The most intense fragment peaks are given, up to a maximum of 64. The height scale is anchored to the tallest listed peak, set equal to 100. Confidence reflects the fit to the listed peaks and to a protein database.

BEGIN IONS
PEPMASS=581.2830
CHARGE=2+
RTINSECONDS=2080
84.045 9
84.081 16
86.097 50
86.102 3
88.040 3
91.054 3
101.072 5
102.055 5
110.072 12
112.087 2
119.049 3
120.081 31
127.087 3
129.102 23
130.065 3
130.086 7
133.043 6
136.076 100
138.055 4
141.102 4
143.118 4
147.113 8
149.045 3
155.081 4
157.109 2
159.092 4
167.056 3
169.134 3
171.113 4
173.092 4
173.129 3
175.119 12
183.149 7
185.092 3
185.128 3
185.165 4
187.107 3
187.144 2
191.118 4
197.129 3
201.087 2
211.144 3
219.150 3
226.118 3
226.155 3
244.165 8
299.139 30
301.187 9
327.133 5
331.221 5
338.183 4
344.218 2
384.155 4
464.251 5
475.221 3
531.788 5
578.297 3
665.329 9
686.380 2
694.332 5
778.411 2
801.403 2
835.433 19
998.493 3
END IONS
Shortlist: {"YYGLSNYGPK": "99%"}
Modified residues: none; Chemical formula: C55H76N12O16; Mass error: +1.1 ppm; Explained intensity: 62%; Bonds covered: 9 of 9; Protein match: NADP-dependent oxidoreductase domain-containing protein (RRG08_018086, A0AAE0ZEC3); Residues: 196-205; Precursor neutral mass: 1160.551 Da; Residues whose order the peaks leave open: none
Peak assignments: 84.081: immonium K-NH3; 86.097: immonium L/I; 127.087: int GP-CO; 129.102: y1-H2O+; 130.086: y1-NH3+; 136.076: immonium Y; 143.118: int GL-CO; 147.113: y1+; 155.081: int GP; 171.113: int GL; 226.155: y2-H2O+; 244.165: y2+; 299.139: a2+; 301.187: y3+; 327.133: b2+; 384.155: b3+; 464.251: y4+; 578.297: y5+; 665.329: y6+; 778.411: y7+; 835.433: y8+; 998.493: y9+

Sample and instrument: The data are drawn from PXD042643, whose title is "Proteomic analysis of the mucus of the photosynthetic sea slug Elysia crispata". The analysed material came from Elysia crispata. Recorded for this sample: material: mucus; time: adult. The enzyme used for digestion was trypsin. Recorded with HCD fragmentation (instrument: Q Exactive).